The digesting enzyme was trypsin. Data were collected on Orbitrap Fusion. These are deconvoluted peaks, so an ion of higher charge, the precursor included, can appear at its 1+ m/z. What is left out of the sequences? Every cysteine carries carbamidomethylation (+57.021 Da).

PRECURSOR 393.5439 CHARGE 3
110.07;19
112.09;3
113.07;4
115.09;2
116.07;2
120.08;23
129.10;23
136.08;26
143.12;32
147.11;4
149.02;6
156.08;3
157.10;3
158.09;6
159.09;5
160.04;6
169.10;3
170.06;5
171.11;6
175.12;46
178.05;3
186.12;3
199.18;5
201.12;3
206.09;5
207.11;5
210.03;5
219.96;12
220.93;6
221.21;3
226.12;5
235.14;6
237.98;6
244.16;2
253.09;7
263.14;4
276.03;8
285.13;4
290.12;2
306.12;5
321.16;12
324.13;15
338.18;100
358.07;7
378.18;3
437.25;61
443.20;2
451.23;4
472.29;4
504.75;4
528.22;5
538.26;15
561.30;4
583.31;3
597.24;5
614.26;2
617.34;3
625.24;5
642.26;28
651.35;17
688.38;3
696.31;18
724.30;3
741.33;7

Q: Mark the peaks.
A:
y1	175.12
y3	451.23
y3++	226.12
y4	538.26
y5	651.35
y8++	504.75
b2	171.11
y1-NH3	158.09
a2	143.12
Imm-R-NH3	112.09
Imm-F	120.08

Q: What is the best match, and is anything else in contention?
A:
1) AVNDKLSFER 0.99

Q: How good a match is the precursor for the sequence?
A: Since the calculated m/z is 393.5437, the error works out to +0.6 ppm.